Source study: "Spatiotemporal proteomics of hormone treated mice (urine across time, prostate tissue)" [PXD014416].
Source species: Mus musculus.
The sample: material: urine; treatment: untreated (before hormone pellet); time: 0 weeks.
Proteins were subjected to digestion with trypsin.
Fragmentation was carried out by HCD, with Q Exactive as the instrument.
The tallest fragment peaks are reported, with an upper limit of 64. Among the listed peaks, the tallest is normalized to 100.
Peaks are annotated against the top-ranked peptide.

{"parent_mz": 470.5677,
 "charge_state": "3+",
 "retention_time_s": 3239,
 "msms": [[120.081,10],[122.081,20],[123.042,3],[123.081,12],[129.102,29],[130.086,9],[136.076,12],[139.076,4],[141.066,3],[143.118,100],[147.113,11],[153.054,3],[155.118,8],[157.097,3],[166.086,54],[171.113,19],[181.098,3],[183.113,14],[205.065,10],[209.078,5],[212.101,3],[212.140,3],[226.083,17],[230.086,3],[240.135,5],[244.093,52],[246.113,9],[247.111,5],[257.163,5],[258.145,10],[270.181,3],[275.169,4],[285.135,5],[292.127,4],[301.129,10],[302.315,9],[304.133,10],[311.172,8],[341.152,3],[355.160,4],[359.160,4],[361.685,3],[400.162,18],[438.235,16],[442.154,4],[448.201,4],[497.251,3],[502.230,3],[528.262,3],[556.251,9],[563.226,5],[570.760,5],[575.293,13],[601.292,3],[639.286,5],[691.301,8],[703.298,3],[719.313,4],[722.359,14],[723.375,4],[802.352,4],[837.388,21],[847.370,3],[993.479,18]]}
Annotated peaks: 147.113 (y1), 275.169 (y2), 438.235 (y3), 575.293 (y4), 722.359 (y5), 361.685 (y5++), 837.388 (y6), 993.479 (y8), 570.760 (y9++), 171.113 (b2), 270.181 (b3), 129.102 (y1-H2O), 130.086 (y1-NH3), 258.145 (y2-NH3), 143.118 (a2), 304.133 (internal VM[+15.9949]G), 400.162 (internal DFH), 448.201 (internal FHY), 563.226 (internal DFHY), 120.081 (imm. F), 136.076 (imm. Y)
First choice: GIVM[+15.9949]GVDFHYQK
Probability correct: 99%
Modifications: oxidation on M4
Precursor error: +0.2 ppm
Share of listed intensity explained: 49%
Bond coverage: 9 of 11
Protein: Low-density lipoprotein receptor-related protein 2 (Lrp2, A2ARV4)
Location: 423-434